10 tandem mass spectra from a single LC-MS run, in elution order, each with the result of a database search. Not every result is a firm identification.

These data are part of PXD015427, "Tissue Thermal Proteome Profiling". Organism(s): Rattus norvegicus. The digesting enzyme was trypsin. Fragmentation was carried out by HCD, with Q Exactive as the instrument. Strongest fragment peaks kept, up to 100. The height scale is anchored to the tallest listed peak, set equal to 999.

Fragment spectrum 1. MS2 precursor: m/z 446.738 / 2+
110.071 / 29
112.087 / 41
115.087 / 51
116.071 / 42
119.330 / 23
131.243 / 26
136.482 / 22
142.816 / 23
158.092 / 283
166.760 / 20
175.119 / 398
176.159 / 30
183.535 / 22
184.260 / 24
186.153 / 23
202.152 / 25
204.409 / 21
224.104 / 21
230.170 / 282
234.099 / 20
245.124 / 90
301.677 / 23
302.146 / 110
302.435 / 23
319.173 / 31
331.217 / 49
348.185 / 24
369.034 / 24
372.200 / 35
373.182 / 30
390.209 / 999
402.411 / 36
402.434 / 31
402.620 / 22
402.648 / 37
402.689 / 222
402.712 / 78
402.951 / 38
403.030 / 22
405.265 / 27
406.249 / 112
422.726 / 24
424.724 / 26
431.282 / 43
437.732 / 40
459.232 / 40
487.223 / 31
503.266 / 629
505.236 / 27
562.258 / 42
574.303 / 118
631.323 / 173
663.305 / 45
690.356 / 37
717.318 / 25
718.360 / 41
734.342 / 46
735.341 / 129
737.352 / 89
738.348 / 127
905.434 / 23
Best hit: [TMT6plex]-TGN[Deamidated]AGSR
Probability correct: 99%
Formula: C32[13C]4H62N11[15N]O14 | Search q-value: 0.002
Peaks accounted for: 175.119 [y1], 319.173 [y3], 390.209 [y4], 505.236 [y5], 562.258 [y6], 331.217 [b1], 503.266 [b3], 574.303 [b4], 631.323 [b5], 718.360 [b6], 158.092 [y1-NH3], 245.124 [y2-NH3], 302.146 [y3-NH3], 372.200 [y4-H2O], 373.182 [y4-NH3], 487.223 [y5-H2O], 690.356 [a6], 437.732 [precursor-H2O(2+)], 112.087 [imm(R-NH3)], 230.170 [whole tag]

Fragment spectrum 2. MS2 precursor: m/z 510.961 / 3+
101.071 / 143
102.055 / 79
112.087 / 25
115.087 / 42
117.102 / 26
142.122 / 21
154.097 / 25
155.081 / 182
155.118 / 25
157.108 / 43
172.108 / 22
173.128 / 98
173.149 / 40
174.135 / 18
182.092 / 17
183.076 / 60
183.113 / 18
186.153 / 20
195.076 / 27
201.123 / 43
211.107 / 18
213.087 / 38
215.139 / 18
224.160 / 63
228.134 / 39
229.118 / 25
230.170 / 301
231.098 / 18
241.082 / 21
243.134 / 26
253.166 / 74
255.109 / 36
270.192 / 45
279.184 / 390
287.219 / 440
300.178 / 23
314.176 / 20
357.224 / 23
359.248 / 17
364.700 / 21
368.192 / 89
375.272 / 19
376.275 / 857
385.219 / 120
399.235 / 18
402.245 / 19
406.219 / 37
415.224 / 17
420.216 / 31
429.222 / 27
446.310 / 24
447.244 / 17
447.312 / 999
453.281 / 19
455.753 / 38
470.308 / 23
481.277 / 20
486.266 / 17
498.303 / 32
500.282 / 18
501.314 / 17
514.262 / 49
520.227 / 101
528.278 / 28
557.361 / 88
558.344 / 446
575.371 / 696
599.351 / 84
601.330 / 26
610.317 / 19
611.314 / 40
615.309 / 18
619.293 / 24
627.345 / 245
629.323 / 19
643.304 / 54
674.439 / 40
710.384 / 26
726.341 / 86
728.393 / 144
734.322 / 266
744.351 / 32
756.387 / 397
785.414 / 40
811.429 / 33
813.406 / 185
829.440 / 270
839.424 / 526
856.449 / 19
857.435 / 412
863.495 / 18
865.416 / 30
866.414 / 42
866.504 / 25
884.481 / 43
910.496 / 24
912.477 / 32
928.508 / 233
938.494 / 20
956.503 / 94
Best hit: LDRLEETVQAK[TMT6plex]
Probability correct: 99%
Formula: C63[13C]4H116N17[15N]O22 | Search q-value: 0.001
Peaks accounted for: 376.275 [y1], 447.312 [y2], 224.160 [y2(2+)], 575.371 [y3], 674.439 [y4], 229.118 [b2], 385.219 [b3], 498.303 [b4], 627.345 [b5], 314.176 [b5(2+)], 756.387 [b6], 857.435 [b7], 429.222 [b7(2+)], 956.503 [b8], 359.248 [y1-NH3], 557.361 [y3-H2O], 558.344 [y3-NH3], 211.107 [b2-H2O], 368.192 [b3-NH3], 481.277 [b4-NH3], 610.317 [b5-NH3], 839.424 [b7-H2O], 420.216 [b7-H2O(2+)], 938.494 [b8-H2O], 201.123 [a2], 357.224 [a3], 470.308 [a4], 599.351 [a5], 728.393 [a6], 829.440 [a7], 928.508 [a8], 213.087 [internal ET-H2O], 215.139 [internal LE-CO], 228.134 [internal VQ], 231.098 [internal ET], 243.134 [internal LE], 270.192 [internal RL], 399.235 [internal RLE], 514.262 [internal DRLE], 528.278 [internal RLEE], 101.071 [imm(Q)], 102.055 [imm(E)], 112.087 [imm(R-NH3)], 230.170 [whole tag]

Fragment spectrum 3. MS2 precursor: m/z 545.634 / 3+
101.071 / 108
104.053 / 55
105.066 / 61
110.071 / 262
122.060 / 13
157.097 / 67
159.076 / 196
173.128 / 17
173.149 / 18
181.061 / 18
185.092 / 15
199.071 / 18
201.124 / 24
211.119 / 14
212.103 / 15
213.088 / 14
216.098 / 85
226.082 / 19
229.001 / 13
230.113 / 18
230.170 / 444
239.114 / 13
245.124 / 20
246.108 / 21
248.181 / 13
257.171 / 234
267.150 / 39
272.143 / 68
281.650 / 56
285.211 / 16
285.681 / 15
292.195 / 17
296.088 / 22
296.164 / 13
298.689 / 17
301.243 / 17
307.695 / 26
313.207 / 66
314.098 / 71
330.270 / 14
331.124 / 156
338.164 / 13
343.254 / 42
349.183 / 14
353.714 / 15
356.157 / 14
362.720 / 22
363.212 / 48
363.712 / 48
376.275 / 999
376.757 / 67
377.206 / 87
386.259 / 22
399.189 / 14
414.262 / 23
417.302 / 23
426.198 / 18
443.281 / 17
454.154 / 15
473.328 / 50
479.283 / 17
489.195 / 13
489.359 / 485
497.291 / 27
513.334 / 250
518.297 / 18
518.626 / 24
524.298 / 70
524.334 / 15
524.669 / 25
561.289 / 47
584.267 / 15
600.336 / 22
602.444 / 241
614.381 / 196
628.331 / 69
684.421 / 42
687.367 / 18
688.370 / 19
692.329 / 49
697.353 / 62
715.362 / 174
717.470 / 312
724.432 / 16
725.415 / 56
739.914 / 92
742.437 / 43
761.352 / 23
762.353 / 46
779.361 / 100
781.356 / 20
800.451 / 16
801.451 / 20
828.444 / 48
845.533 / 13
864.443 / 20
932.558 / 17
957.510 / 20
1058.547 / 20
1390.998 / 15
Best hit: [TMT6plex]-M[Oxidation]PSMSIQTHK[TMT6plex] as its M+1 isotope
Probability correct: 99%
Formula: C64[13C]8H122N16[15N]2O20S2 | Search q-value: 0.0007
Peaks accounted for: 376.275 [y1], 513.334 [y2], 257.171 [y2(2+)], 614.381 [y3], 307.695 [y3(2+)], 742.437 [y4], 377.206 [b1], 561.289 [b3], 692.329 [b4], 779.361 [b5], 298.689 [y3-H2O(2+)], 724.432 [y4-H2O], 725.415 [y4-NH3], 362.720 [y4-H2O(2+)], 363.212 [y4-NH3(2+)], 497.291 [b3-CH4SO], 628.331 [b4-CH4SO], 715.362 [b5-CH4SO], 761.352 [b5-H2O], 828.444 [b6-CH4SO], 101.071 [imm(Q)], 104.053 [imm(M)], 110.071 [imm(H)], 230.170 [whole tag], 363.712 [y4-NH3(2+) M+1], 762.353 [b5-H2O M+1]

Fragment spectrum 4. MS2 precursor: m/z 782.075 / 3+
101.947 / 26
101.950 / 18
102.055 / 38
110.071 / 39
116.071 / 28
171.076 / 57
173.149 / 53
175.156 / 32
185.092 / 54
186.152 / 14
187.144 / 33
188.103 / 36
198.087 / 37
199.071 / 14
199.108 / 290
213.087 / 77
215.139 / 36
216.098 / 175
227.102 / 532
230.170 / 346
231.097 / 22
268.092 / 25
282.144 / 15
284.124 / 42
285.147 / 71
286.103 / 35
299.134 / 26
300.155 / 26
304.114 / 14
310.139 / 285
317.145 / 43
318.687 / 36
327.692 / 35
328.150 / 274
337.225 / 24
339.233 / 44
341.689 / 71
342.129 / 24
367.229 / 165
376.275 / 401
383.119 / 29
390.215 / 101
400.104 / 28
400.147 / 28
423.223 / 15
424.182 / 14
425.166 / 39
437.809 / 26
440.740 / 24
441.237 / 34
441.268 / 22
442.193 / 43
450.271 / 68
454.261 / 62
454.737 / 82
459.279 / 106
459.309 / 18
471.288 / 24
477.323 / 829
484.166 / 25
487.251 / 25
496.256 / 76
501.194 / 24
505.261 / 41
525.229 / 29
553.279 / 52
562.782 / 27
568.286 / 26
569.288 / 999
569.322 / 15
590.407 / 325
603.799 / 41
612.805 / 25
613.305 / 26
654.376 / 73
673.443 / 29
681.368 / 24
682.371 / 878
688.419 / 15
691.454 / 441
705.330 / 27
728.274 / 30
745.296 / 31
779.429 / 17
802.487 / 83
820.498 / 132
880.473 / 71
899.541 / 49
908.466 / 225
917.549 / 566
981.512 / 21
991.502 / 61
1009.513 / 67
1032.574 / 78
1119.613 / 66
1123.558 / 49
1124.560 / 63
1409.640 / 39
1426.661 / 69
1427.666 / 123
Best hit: [TMT6plex]-HSDLPETNTSDPETLTK[TMT6plex] as its M+1 isotope
Probability correct: 99%
Formula: C94[13C]8H165N23[15N]2O37 | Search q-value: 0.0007
Peaks accounted for: 376.275 [y1], 477.323 [y2], 590.407 [y3], 691.454 [y4], 820.498 [y5], 917.549 [y6], 459.279 [y6(2+)], 1032.574 [y7], 1119.613 [y8], 367.229 [b1], 454.261 [b2], 569.288 [b3], 285.147 [b3(2+)], 682.371 [b4], 341.689 [b4(2+)], 779.429 [b5], 390.215 [b5(2+)], 908.466 [b6], 454.737 [b6(2+)], 1009.513 [b7], 505.261 [b7(2+)], 1123.558 [b8], 612.805 [b9(2+)], 1426.661 [b11], 459.309 [y2-H2O], 673.443 [y4-H2O], 337.225 [y4-H2O(2+)], 802.487 [y5-H2O], 899.541 [y6-H2O], 450.271 [y6-H2O(2+)], 991.502 [b7-H2O], 496.256 [b7-H2O(2+)], 553.279 [b8-H2O(2+)], 603.799 [b9-H2O(2+)], 1409.640 [b11-NH3], 339.233 [a1], 654.376 [a4], 880.473 [a6], 981.512 [a7], 185.092 [internal DP-CO], 187.144 [internal TL-CO], 188.103 [internal TN-CO], 198.087 [internal TN-H2O], 199.108 [internal PE-CO], 213.087 [internal DP], 215.139 [internal TL], 216.098 [internal TN], 227.102 [internal PE], 231.097 [internal ET], 286.103 [internal TSD-H2O], 299.134 [internal TNT-H2O], 304.114 [internal TSD], 310.139 [internal PET-H2O], 317.145 [internal TNT], 328.150 [internal PET], 342.129 [internal DPE], 441.237 [internal LPET], 442.193 [internal PETN], 102.055 [imm(E)], 110.071 [imm(H)], 230.170 [whole tag], 613.305 [b9(2+) M+1], 1124.560 [b8 M+1], 1427.666 [b11 M+1]

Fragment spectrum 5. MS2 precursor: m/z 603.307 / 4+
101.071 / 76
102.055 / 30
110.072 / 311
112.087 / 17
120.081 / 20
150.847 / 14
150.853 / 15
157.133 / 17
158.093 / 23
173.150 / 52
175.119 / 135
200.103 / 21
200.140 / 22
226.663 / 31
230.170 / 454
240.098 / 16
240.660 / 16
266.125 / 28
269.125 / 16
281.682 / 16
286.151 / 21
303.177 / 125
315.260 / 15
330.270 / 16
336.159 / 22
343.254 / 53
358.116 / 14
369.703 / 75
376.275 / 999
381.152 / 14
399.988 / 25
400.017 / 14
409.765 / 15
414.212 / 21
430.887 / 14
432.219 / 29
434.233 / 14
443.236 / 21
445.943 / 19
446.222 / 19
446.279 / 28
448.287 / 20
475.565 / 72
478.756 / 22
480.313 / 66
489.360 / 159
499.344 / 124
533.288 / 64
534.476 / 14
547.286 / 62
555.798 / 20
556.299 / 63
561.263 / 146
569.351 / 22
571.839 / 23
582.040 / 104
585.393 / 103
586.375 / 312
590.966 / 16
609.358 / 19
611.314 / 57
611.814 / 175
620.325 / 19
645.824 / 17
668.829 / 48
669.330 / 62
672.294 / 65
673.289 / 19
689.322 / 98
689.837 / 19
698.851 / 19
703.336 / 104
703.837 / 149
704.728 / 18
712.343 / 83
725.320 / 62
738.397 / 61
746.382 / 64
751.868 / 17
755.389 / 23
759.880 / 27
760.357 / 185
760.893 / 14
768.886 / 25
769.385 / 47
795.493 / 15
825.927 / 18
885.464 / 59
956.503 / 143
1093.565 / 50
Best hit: [TMT6plex]-IHEEFAHQN[Deamidated]SLLAQEEQR as its M+1 isotope
Probability correct: 85%
Other candidates: [TMT6plex]-IHEEFAHQ[Deamidated]NSLLAQEEQR as its M+1 isotope (5%)
Formula: C101[13C]4H162N29[15N]O35
Peaks accounted for under the best match: 175.119 [y1], 303.177 [y2], 432.219 [y3], 561.263 [y4], 689.322 [y5], 760.357 [y6], 343.254 [b1], 480.313 [b2], 240.660 [b2(2+)], 609.358 [b3], 738.397 [b4], 369.703 [b4(2+)], 885.464 [b5], 443.236 [b5(2+)], 956.503 [b6], 478.756 [b6(2+)], 1093.565 [b7], 547.286 [b7(2+)], 611.314 [b8(2+)], 668.829 [b9(2+)], 446.222 [b9(3+)], 712.343 [b10(2+)], 768.886 [b11(2+)], 158.093 [y1-NH3], 286.151 [y2-NH3], 414.212 [y3-H2O], 672.294 [y5-NH3], 336.159 [y5-H2O(2+)], 434.233 [b5-H2O(2+)], 703.336 [b10-H2O(2+)], 703.837 [b10-NH3(2+)], 759.880 [b11-H2O(2+)], 315.260 [a1], 381.152 [internal HQN[Deamidated]], 101.071 [imm(Q)], 102.055 [imm(E)], 110.072 [imm(H)], 112.087 [imm(R-NH3)], 120.081 [imm(F)], 230.170 [whole tag], 611.814 [b8(2+) M+1], 669.330 [b9(2+) M+1], 769.385 [b11(2+) M+1]

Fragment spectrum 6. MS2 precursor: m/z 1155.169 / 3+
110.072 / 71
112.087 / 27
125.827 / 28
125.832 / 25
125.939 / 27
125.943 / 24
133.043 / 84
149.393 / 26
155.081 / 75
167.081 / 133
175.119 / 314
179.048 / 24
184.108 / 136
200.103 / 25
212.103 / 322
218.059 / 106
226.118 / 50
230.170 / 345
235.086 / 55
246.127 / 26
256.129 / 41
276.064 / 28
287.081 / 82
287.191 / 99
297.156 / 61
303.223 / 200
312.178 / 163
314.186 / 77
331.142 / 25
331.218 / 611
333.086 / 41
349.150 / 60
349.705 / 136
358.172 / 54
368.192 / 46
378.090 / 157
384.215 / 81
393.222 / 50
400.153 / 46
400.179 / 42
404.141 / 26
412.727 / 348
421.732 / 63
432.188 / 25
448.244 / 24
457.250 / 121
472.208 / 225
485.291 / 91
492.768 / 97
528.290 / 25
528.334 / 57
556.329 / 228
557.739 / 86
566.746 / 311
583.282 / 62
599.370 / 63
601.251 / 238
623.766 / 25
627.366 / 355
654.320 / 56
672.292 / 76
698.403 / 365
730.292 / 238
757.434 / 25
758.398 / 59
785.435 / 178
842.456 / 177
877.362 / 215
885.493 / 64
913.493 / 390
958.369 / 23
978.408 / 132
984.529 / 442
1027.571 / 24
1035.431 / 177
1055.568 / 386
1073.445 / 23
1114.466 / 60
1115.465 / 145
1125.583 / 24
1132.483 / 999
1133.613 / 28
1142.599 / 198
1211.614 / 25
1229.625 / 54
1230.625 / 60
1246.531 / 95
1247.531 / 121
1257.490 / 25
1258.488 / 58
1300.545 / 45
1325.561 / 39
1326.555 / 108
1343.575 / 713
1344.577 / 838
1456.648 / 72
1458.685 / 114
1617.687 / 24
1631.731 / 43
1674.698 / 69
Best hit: [TMT6plex]-TPGAAASGAAASSNDGN[Deamidated]C[Carbamidomethyl]GC[Carbamidomethyl]LPNPGTFEEC[Carbamidomethyl]HR
Probability correct: 55%
Other candidates: [TMT6plex]-TPGAAASGAAASSN[Deamidated]DGNC[Carbamidomethyl]GC[Carbamidomethyl]LPNPGTFEEC[Carbamidomethyl]HR (15%); [TMT6plex]-TPGAAASGAAASSNDGNC[Carbamidomethyl]GC[Carbamidomethyl]LPNPGTFEEC[Carbamidomethyl]HR as its M+1 isotope (15%)
Either deamidation, or the instrument picked a heavier isotope.
Peaks accounted for under the best match: 175.119 [y1], 312.178 [y2], 472.208 [y3], 601.251 [y4], 730.292 [y5], 877.362 [y6], 978.408 [y7], 1035.431 [y8], 1132.483 [y9], 566.746 [y9(2+)], 1246.531 [y10], 623.766 [y10(2+)], 1343.575 [y11], 672.292 [y11(2+)], 331.218 [b1], 485.291 [b3], 556.329 [b4], 627.366 [b5], 698.403 [b6], 785.435 [b7], 842.456 [b8], 913.493 [b9], 984.529 [b10], 1055.568 [b11], 1142.599 [b12], 1229.625 [b13], 1114.466 [y9-H2O], 1115.465 [y9-NH3], 557.739 [y9-H2O(2+)], 1325.561 [y11-H2O], 1326.555 [y11-NH3], 1211.614 [b13-H2O], 303.223 [a1], 528.334 [a4], 599.370 [a5], 885.493 [a9], 1027.571 [a11], 155.081 [internal PG], 184.108 [internal PN-CO], 200.103 [internal GAA], 212.103 [internal PN], 218.059 [internal C[Carbamidomethyl]G], 226.118 [internal PGA], 256.129 [internal PGT], 276.064 [internal N[Deamidated]C[Carbamidomethyl]], 297.156 [internal PGAA], 331.142 [internal GC[Carbamidomethyl]L], 333.086 [internal GN[Deamidated]C[Carbamidomethyl]], 368.192 [internal PGAAA], 378.090 [internal C[Carbamidomethyl]GC[Carbamidomethyl]], 404.141 [internal SSND], 110.072 [imm(H)], 112.087 [imm(R-NH3)], 133.043 [imm(C(cam))], 230.170 [whole tag], 1230.625 [b13 M+1], 1247.531 [y10 M+1], 1344.577 [y11 M+1]

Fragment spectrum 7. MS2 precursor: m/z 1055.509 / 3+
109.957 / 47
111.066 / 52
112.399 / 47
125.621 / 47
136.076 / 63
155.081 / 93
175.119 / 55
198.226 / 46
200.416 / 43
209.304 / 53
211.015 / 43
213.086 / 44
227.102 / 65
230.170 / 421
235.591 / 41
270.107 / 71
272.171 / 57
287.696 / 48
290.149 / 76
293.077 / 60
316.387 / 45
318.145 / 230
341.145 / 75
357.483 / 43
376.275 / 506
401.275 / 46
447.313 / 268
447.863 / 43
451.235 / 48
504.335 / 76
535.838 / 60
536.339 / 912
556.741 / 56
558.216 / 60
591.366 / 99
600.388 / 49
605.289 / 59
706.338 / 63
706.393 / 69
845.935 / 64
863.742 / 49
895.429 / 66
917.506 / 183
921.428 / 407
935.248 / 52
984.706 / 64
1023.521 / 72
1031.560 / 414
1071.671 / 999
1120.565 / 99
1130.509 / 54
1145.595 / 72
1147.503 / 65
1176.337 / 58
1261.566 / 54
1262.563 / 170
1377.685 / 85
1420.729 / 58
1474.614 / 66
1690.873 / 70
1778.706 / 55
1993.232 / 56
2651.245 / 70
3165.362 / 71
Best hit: [TMT6plex]-AGSC[Carbamidomethyl]TTNPENPDPGYLNNPDLDSQK[TMT6plex] as its M+2 isotope
Probability correct: 80%
Other candidates: [TMT6plex]-AGSC[Carbamidomethyl]TTNPEN[Deamidated]PDPGYLNNPDLDSQK[TMT6plex] as its M+1 isotope (5%); none of these (15%)
Either deamidation, or the instrument picked a heavier isotope.
Peaks accounted for under the best match: 376.275 [y1], 504.335 [y2], 591.366 [y3], 706.393 [y4], 1031.560 [y7], 1145.595 [y8], 605.289 [b4], 706.338 [b5], 921.428 [b7], 1261.566 [b10], 270.107 [internal DPG], 318.145 [internal PGY], 341.145 [internal NPE], 136.076 [imm(Y)], 230.170 [whole tag], 1262.563 [b10 M+1]

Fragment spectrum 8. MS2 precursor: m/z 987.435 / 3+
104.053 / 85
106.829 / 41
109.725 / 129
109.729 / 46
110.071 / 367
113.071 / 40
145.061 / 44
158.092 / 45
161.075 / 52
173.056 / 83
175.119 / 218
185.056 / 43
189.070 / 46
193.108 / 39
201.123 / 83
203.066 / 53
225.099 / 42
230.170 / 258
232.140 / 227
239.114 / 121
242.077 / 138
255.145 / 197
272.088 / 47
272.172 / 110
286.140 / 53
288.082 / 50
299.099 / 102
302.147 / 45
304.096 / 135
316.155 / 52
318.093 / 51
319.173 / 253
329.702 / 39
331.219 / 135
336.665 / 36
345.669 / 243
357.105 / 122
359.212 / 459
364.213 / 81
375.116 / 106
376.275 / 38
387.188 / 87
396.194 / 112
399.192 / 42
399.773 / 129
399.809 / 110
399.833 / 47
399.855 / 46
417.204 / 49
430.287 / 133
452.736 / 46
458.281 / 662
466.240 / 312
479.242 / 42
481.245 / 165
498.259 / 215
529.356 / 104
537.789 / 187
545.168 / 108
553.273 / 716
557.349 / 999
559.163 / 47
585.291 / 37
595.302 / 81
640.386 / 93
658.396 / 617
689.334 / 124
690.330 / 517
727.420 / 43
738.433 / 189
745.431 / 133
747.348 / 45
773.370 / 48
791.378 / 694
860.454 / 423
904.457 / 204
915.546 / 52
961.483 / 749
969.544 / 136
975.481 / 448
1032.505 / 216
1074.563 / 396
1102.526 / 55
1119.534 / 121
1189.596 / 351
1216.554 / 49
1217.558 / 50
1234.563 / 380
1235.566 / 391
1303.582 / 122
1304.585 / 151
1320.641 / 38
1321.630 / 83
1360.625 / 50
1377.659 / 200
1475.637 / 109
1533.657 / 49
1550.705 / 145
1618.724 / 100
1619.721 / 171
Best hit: [TMT6plex]-EVVTSDDGSDC[Carbamidomethyl]GDGM[Oxidation]DLGLTHSFSGR as its M+1 isotope
Probability correct: 99%
Formula: C116[13C]4H188N33[15N]O49S2 | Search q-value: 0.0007
Peaks accounted for: 175.119 [y1], 232.140 [y2], 319.173 [y3], 466.240 [y4], 553.273 [y5], 690.330 [y6], 345.669 [y6(2+)], 791.378 [y7], 396.194 [y7(2+)], 904.457 [y8], 452.736 [y8(2+)], 961.483 [y9], 481.245 [y9(2+)], 1074.563 [y10], 537.789 [y10(2+)], 1189.596 [y11], 595.302 [y11(2+)], 359.212 [b1], 458.281 [b2], 557.349 [b3], 658.396 [b4], 745.431 [b5], 860.454 [b6], 975.481 [b7], 1032.505 [b8], 1119.534 [b9], 1234.563 [b10], 158.092 [y1-NH3], 302.147 [y3-NH3], 336.665 [y6-H2O(2+)], 773.370 [y7-H2O], 387.188 [y7-H2O(2+)], 640.386 [b4-H2O], 727.420 [b5-H2O], 1216.554 [b10-H2O], 331.219 [a1], 430.287 [a2], 529.356 [a3], 145.061 [internal GS], 173.056 [internal DG], 185.056 [internal SD-H2O], 201.123 [internal VT], 203.066 [internal SD], 225.099 [internal HS], 239.114 [internal TH], 286.140 [internal DLG], 288.082 [internal DDG], 318.093 [internal SDD], 375.116 [internal SDDG], 104.053 [imm(M)], 110.071 [imm(H)], 230.170 [whole tag], 1217.558 [b10-H2O M+1], 1235.566 [b10 M+1]

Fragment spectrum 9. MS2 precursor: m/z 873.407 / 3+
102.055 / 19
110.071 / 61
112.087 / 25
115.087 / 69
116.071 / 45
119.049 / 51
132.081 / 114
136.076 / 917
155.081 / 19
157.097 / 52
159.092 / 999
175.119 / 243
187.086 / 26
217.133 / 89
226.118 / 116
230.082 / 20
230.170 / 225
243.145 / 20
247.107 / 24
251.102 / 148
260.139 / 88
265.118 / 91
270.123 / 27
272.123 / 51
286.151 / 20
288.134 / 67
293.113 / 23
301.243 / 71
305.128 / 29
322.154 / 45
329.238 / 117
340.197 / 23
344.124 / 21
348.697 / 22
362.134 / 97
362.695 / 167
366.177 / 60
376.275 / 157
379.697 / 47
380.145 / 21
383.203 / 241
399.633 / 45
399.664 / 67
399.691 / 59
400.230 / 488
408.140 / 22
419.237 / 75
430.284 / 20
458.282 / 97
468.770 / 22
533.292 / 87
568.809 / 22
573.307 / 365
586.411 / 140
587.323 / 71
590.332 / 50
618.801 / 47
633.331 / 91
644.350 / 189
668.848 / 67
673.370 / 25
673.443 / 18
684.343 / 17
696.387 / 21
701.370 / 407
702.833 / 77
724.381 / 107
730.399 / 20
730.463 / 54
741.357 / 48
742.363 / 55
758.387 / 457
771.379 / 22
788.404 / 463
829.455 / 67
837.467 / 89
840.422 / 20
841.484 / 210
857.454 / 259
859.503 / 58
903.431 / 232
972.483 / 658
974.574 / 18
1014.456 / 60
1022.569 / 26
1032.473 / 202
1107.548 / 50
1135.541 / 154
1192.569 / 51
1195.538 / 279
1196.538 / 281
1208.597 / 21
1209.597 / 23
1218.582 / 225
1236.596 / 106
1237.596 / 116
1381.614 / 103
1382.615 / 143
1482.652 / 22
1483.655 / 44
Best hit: [TMT6plex]-VEDQGVDYTWYEDSGPFPQR as its M+1 isotope
Probability correct: 99%
Formula: C115[13C]4H166N27[15N]O39 | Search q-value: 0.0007
Peaks accounted for: 175.119 [y1], 400.230 [y3], 644.350 [y5], 788.404 [y7], 903.431 [y8], 1032.473 [y9], 1195.538 [y10], 1381.614 [y11], 1482.652 [y12], 329.238 [b1], 458.282 [b2], 573.307 [b3], 701.370 [b4], 758.387 [b5], 857.454 [b6], 972.483 [b7], 1135.541 [b8], 1236.596 [b9], 286.151 [y2-NH3], 383.203 [y3-NH3], 771.379 [y7-NH3], 1014.456 [y9-H2O], 684.343 [b4-NH3], 741.357 [b5-NH3], 840.422 [b6-NH3], 1218.582 [b9-H2O], 301.243 [a1], 430.284 [a2], 673.370 [a4], 829.455 [a6], 1107.548 [a8], 1208.597 [a9], 155.081 [internal GP], 157.097 [internal GV], 226.118 [internal PQ], 247.107 [internal YT-H2O], 260.139 [internal TW-CO], 265.118 [internal YT], 270.123 [internal TW-H2O], 272.123 [internal GVD], 288.134 [internal TW], 293.113 [internal YE], 362.134 [internal DYT-H2O], 380.145 [internal DYT], 408.140 [internal YED], 102.055 [imm(E)], 112.087 [imm(R-NH3)], 136.076 [imm(Y)], 159.092 [imm(W)], 230.170 [whole tag], 742.363 [b5-NH3 M+1], 1196.538 [y10 M+1], 1209.597 [a9 M+1], 1237.596 [b9 M+1], 1382.615 [y11 M+1], 1483.655 [y12 M+1]

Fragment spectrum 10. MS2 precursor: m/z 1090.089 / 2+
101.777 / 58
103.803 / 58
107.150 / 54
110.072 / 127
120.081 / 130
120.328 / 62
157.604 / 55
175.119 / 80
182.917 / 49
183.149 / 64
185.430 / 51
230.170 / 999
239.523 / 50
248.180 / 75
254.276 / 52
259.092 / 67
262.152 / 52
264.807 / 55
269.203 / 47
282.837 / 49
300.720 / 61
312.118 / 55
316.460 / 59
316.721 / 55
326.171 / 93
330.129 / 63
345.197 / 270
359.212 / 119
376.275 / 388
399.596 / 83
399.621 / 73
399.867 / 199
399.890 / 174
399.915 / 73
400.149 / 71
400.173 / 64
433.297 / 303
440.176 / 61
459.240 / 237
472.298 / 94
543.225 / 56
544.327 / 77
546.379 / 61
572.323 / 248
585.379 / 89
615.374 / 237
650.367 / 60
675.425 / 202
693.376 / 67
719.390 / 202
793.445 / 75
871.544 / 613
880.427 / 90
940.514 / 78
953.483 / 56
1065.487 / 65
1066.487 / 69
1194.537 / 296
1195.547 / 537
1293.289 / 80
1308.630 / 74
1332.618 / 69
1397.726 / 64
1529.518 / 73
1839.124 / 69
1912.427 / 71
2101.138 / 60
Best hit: [TMT6plex]-DNLFC[Carbamidomethyl]WEIPVEIK[TMT6plex]G as its M+1 isotope
Probability correct: 99%
Formula: C95[13C]8H158N20[15N]2O27S | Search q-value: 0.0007
Peaks accounted for: 433.297 [y2], 546.379 [y3], 675.425 [y4], 871.544 [y6], 345.197 [b1], 459.240 [b2], 572.323 [b3], 719.390 [b4], 1194.537 [b7], 544.327 [a3], 326.171 [internal PVE], 120.081 [imm(F)], 230.170 [whole tag], 1195.547 [b7 M+1]